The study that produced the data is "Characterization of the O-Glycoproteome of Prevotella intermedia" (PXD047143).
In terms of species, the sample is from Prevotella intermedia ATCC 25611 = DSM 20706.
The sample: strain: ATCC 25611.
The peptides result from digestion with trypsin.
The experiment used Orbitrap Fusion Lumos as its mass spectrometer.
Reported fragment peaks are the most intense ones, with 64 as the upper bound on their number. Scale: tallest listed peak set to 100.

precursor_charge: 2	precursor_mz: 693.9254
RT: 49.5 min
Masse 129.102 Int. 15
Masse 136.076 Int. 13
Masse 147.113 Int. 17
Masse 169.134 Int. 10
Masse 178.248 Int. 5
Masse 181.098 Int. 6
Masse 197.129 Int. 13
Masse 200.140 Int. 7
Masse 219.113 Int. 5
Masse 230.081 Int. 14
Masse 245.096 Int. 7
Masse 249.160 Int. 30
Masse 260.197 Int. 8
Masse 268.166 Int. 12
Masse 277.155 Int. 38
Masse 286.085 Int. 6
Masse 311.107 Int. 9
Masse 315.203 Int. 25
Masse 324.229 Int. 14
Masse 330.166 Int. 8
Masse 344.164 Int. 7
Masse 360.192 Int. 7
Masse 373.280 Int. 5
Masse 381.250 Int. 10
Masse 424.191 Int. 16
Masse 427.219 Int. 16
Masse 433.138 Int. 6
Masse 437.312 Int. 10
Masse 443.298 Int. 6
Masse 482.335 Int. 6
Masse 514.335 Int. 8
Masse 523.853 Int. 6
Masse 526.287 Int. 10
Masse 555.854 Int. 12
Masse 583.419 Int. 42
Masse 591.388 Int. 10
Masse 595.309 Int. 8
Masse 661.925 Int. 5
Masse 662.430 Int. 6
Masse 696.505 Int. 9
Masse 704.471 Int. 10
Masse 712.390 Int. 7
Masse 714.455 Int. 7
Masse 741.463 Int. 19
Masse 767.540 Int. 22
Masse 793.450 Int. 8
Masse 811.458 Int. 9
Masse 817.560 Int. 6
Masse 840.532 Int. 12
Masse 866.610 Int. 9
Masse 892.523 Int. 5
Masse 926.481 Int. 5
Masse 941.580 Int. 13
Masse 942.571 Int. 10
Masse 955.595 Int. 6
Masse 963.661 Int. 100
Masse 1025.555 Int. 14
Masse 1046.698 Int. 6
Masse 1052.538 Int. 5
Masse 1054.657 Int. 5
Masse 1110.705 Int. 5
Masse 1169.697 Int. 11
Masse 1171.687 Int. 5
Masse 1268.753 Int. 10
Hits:
1. IYM(ox)PVALPLIIK	very strong, 99%
Modifications: oxidation on M3
Bond coverage: 9 of 11
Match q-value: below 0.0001
Measured neutral mass: 1385.836 Da
Interpreted peaks: 129.102 (y1-H2O) | 136.076 (immonium Y) | 147.113 (y1) | 245.096 (internal M(ox)P) | 249.160 (a2) | 260.197 (y2) | 268.166 (internal PVA) | 277.155 (b2) | 311.107 (internal YM(ox)) | 324.229 (internal LPL) | 344.164 (internal M(ox)PV) | 360.192 (b3-CH4SO) | 373.280 (y3) | 381.250 (internal PVAL) | 424.191 (b3) | 437.312 (internal LPLI) | 482.335 (y9++) | 523.853 (y10-CH4SO++) | 555.854 (y10++) | 583.419 (y5) | 591.388 (internal PVALPL) | 661.925 (precursor-CH4SO++) | 662.430 (precursor-CH4SO++ iso1) | 696.505 (y6) | 767.540 (y7) | 866.610 (y8) | 963.661 (y9) | 1046.698 (y10-CH4SO) | 1110.705 (y10)
Likely also present: VPTLDVSVVDLTVNLAKPAK/3 at m/z 693.74, with 197.129 (b2) | 315.203 (y3) | 443.298 (y4) | 514.335 (y5) | 526.287 (b5) | 712.390 (b7) | 741.463 (y7) | 811.458 (b8) | 840.532 (y8) | 941.580 (y9) | 1025.555 (b10) | 1054.657 (y10) | 1169.697 (y11) | 1268.753 (y12)